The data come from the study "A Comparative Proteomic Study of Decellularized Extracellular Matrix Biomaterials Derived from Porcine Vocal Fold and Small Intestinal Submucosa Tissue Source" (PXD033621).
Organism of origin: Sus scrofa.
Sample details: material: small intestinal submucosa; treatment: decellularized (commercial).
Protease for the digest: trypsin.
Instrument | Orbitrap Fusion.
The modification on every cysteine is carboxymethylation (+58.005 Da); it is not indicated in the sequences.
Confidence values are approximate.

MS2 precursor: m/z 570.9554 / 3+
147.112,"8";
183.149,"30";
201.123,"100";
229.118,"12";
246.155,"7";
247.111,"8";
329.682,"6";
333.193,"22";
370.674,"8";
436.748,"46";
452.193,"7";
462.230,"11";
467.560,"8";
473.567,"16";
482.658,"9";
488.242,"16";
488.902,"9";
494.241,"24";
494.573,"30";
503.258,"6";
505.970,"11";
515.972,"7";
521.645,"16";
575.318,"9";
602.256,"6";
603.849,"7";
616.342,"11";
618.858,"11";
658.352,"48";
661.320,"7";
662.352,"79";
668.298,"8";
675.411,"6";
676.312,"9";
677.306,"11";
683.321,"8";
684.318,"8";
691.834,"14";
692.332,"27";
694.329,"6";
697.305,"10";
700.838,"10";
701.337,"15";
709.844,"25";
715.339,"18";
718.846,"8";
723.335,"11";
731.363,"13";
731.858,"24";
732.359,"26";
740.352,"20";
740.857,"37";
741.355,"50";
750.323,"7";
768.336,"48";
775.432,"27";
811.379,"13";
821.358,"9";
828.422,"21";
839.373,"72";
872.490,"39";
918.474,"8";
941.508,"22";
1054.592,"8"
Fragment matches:
147.112,y1
333.193,y2
575.318,y4
662.352,y5
775.432,y6
872.490,y7
436.748,y7^2
697.305,b6
768.336,b7
839.373,b8
750.323,b7-H2O
821.358,b8-H2O
247.111,a2
811.379,a8
Possible peptides:
1. CLIHDGAAPISLEWK: 99%
Chemical formula: C77H119N19O23S | Precursor mass error: -0.2 ppm | Matched intensity: 32% | Bonds covered: 8 of 14 | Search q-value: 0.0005 | Stretches of unproven order: C1-G6, L12-E13